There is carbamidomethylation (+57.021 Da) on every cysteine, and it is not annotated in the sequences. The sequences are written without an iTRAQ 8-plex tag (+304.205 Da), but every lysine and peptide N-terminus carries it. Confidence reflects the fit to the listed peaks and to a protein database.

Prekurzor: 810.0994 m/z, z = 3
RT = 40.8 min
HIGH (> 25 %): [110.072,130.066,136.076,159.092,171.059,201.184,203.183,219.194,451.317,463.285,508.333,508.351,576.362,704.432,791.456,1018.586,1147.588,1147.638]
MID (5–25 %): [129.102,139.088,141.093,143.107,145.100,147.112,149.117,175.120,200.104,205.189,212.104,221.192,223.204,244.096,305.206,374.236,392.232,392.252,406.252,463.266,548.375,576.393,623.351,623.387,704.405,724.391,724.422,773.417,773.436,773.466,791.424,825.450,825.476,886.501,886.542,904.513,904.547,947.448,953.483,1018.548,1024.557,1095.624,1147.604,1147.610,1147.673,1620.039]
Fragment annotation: 451.317 -> y1; 508.333 -> y2; 724.422 -> y4; 825.450 -> y5; 1024.557 -> y7; 392.252 -> b1; 463.285 -> b2; 576.362 -> b3; 704.432 -> b4; 791.456 -> b5; 904.547 -> b6; 1018.586 -> b7; 1147.638 -> b8; 773.436 -> b5-H2O; 886.542 -> b6-H2O; 548.375 -> a3; 159.092 -> Imm-W
Ranked matches:
1) SALQSINEWAAQTTDGK - 0.99
Precursor mass error: -3.8 ppm
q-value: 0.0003
Protein match: Serpin H1 (SERPINH1, A0ABI7YBK5)
Residues: 226-242
Protein's organism: Felis catus

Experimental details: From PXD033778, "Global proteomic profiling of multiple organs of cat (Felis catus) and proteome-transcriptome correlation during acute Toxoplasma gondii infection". This one is from Felis catus. Sample details: time: 7 days post-infection. Proteolytic enzyme: trypsin. Instrument of acquisition: TripleTOF 5600.